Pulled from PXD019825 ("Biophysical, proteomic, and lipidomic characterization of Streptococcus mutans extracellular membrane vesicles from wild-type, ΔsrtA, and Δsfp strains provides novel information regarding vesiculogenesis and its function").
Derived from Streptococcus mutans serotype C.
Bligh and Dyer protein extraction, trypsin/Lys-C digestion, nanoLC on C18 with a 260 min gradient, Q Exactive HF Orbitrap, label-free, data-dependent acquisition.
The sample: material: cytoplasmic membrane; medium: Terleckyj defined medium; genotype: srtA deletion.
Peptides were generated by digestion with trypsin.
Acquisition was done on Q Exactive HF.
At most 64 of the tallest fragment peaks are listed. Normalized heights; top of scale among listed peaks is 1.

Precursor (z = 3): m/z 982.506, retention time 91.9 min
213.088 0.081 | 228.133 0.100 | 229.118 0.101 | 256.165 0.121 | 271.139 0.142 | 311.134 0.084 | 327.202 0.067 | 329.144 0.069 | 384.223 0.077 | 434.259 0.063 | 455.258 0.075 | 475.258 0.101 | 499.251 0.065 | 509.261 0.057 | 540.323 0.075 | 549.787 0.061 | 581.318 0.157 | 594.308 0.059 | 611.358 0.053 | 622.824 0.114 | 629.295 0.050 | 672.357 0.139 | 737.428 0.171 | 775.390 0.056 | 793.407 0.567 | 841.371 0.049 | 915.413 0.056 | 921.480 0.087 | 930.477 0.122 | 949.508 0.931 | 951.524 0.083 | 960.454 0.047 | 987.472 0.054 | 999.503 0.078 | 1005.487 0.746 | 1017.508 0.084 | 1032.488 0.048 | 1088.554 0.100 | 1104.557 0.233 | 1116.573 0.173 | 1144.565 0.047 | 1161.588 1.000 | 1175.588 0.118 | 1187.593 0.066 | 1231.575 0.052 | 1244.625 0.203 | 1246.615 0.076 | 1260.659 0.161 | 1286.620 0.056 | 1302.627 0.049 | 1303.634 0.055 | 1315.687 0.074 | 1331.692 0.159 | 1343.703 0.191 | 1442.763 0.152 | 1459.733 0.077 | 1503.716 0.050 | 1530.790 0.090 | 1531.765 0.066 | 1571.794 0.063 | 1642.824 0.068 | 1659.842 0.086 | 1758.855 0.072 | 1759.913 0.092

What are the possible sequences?
RALAQAGFDSVQVVEAQAVPDPDFSTVK
Confidence: high

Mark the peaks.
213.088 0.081 internal PD | 228.133 0.100 internal VQ | 229.118 0.101 internal VE | 256.165 0.121 internal ALA | 271.139 0.142 internal AQA | 311.134 0.084 internal EAQ-H2O | 327.202 0.067 internal VQV | 329.144 0.069 internal EAQ | 384.223 0.077 internal ALAQ | 434.259 0.063 y(4) | 455.258 0.075 ? | 475.258 0.101 ? | 499.251 0.065 ? | 509.261 0.057 b(10)^2+ | 540.323 0.075 b(5) | 549.787 0.061 b(11)-H2O^2+ | 581.318 0.157 y(5) | 594.308 0.059 ? | 611.358 0.053 b(6) | 622.824 0.114 b(12)^2+ | 629.295 0.050 ? | 672.357 0.139 b(13)^2+ | 737.428 0.171 ? | 775.390 0.056 y(7)-H2O | 793.407 0.567 y(7) | 841.371 0.049 ? | 915.413 0.056 ? | 921.480 0.087 b(18)^2+ | 930.477 0.122 b(9) | 949.508 0.931 ? | 951.524 0.083 ? | 960.454 0.047 ? | 987.472 0.054 y(9)-H2O | 999.503 0.078 b(10)-H2O | 1005.487 0.746 y(9) | 1017.508 0.084 b(10) | 1032.488 0.048 ? | 1088.554 0.100 ? | 1104.557 0.233 y(10) | 1116.573 0.173 b(11) | 1144.565 0.047 ? | 1161.588 1.000 ? | 1175.588 0.118 y(11) | 1187.593 0.066 ? | 1231.575 0.052 ? | 1244.625 0.203 b(12) | 1246.615 0.076 ? | 1260.659 0.161 ? | 1286.620 0.056 y(12)-NH3 | 1302.627 0.049 ? | 1303.634 0.055 y(12) | 1315.687 0.074 ? | 1331.692 0.159 ? | 1343.703 0.191 b(13) | 1442.763 0.152 b(14) | 1459.733 0.077 ? | 1503.716 0.050 y(14) | 1530.790 0.090 ? | 1531.765 0.066 ? | 1571.794 0.063 b(15) | 1642.824 0.068 b(16) | 1659.842 0.086 ? | 1758.855 0.072 ? | 1759.913 0.092 ?

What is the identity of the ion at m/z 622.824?
m/z 622.824 is b(12)^2+: the first 12 residues (RALAQAGFDSVQ), charge 2+.

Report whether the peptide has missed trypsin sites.
1 skipped, after R1.